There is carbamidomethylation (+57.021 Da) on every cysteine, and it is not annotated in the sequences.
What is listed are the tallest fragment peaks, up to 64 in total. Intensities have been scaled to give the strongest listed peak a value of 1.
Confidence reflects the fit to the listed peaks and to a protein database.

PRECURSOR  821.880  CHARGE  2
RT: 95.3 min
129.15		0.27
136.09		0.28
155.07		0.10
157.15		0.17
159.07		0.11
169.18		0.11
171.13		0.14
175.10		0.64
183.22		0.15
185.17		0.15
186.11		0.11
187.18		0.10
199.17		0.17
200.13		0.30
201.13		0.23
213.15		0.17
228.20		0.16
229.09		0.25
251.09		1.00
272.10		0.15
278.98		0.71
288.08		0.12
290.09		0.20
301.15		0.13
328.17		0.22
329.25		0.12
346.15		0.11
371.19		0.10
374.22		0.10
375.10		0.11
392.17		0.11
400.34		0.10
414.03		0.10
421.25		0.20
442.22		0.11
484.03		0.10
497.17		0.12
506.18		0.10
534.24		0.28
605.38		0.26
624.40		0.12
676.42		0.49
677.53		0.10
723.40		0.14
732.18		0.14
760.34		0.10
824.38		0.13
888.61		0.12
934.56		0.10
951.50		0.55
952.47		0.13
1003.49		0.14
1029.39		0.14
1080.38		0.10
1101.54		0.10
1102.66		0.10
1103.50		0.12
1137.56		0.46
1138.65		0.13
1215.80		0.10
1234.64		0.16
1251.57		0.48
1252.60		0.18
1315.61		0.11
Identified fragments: 136.09 is immonium Y | 157.15 is y1-H2O | 175.10 is y1 | 251.09 is a2 | 272.10 is y2-H2O | 278.98 is b2 | 290.09 is y2 | 374.22 is b3-H2O | 392.17 is b3 | 421.25 is y3 | 506.18 is b4 | 534.24 is y4 | 605.38 is y5 | 676.42 is y6 | 677.53 is y6 isotope | 951.50 is y8 | 952.47 is y8 isotope | 1080.38 is y9 | 1137.56 is y10 | 1138.65 is y10 isotope | 1251.57 is y11 | 1252.60 is y11 isotope
Proposed peptide: DYINGEQFAALMDR
Assignment confidence: 0.99
Modifications: none; Molecular formula: C71H107N19O24S; Monoisotopic mass: 1641.7457 Da; Bonds covered: 11 of 13; Taxon: Mycolicibacterium smegmatis

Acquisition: The sample derives from Mycolicibacterium smegmatis. Recorded for this sample: material: whole cells; medium: Middlebrook 7H9; time: mid-exponential phase (OD600 0.8); genotype: wild type. Digestion: trypsin. Instrument | Orbitrap Fusion. MS2 resolution: low (0.5 m/z tolerance).